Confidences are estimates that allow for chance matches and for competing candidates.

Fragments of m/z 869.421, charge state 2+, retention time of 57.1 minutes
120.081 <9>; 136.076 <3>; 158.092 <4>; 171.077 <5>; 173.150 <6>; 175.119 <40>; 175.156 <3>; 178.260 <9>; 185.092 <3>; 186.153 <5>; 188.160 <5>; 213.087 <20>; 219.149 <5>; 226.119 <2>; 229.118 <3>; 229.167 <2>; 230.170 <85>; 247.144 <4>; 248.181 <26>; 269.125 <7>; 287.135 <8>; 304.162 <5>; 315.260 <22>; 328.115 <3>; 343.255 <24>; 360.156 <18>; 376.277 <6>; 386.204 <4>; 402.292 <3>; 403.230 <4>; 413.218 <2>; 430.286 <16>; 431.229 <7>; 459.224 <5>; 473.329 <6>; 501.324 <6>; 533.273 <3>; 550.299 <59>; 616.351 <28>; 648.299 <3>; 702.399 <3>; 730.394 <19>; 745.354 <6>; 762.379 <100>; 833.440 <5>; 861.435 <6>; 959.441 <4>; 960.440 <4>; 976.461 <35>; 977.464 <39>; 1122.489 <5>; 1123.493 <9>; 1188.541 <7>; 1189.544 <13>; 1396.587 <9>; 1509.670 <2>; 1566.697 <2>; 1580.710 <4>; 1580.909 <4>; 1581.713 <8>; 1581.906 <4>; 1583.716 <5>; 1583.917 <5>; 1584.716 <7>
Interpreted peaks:
* 175.119 = y_1 +R
* 304.162 = y_2 +E
* 403.230 = y_3 +V
* 550.299 = y_4 +F
* 762.379 = y_6 +PD
* 1122.489 = y_9 +NMD
* 343.255 = b_1 +[TMT6plex]-L
* 430.286 = b_2 +S
* 501.324 = b_3 +A
* 616.351 = b_4 +D
* 730.394 = b_5 +N
* 861.435 = b_6 +M
* 976.461 = b_7 +D
* 1188.541 = b_9 +PD
* 158.092 = y_1-NH3
* 287.135 = y_2-NH3
* 386.204 = y_3-NH3
* 533.273 = y_4-NH3
* 648.299 = y_5-NH3
* 745.354 = y_6-NH3
* 959.441 = b_7-NH3
* 315.260 = a_1
* 402.292 = a_2
* 473.329 = a_3
* 702.399 = a_5
* 833.440 = a_6
* 185.092 = DP-CO internal
* 213.087 = DP internal
* 219.149 = FV-CO internal
* 229.118 = VE internal
* 247.144 = FV internal
* 328.115 = DPD internal
* 360.156 = PDF internal
* 459.224 = PDFV internal
* 120.081 = imm. F
* 230.170 = intact tag
* 960.440 = b_7-NH3 isotope
* 977.464 = b_7 isotope
Candidate: [TMT6plex]-LSADNMDPDFVER - near certain
Monoisotopic mass: 1736.8242 Da
Matched intensity: 79%
Precursor neutral mass: 1736.827 Da
Order not fixed by the main ion series: P8-D9

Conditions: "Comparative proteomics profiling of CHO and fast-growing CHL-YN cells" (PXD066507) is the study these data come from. Biological source: Cricetulus griseus. Sample conditions: tmt channels: CHO-K1-IgG cells, CHL-YN-IgG cells, lung tissue (triplicates); fraction: 12. Cleavage enzyme: trypsin. The spectra come from Orbitrap Fusion Lumos, and fragmentation was by HCD.